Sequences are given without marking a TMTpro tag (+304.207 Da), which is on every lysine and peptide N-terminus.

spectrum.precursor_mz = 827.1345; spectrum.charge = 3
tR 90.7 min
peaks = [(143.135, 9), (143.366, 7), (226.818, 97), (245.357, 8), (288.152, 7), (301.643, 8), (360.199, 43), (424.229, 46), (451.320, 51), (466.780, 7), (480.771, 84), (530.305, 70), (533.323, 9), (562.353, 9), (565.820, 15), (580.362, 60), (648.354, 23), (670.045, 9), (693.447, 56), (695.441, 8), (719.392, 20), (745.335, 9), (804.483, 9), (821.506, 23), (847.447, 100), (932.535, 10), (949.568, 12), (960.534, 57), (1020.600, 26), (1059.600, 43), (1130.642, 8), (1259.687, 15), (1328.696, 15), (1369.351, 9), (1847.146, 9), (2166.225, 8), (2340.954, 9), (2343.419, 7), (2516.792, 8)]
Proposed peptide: DLDAQLVAESIAQQLEK
Chance of being right: 0.99
Alternative assignments: nothing close
Mass error: -0.4 ppm; Share of listed intensity explained: 53%; Bond coverage: 14 of 16; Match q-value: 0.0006; Protein match: Small ribosomal subunit protein uS3 (rpsC, Q6MJ20); Protein positions: 110-126; Neutral mass: 2478.382 Da
Ion assignments: 451.32 = y1, 533.32 = b2, 562.35 = y2-H2O, 580.36 = y2, 648.35 = b3, 693.45 = y3, 719.39 = b4, 804.48 = y4-NH3, 821.51 = y4, 847.45 = b5, 932.54 = y5-NH3, 949.57 = y5, 960.53 = b6, 1020.60 = y6, 1059.60 = b7, 1130.64 = b8, 1259.69 = b9, 1328.70 = b10-H2O

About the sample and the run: Proteins were digested with trypsin. The instrument used was Orbitrap Fusion Lumos.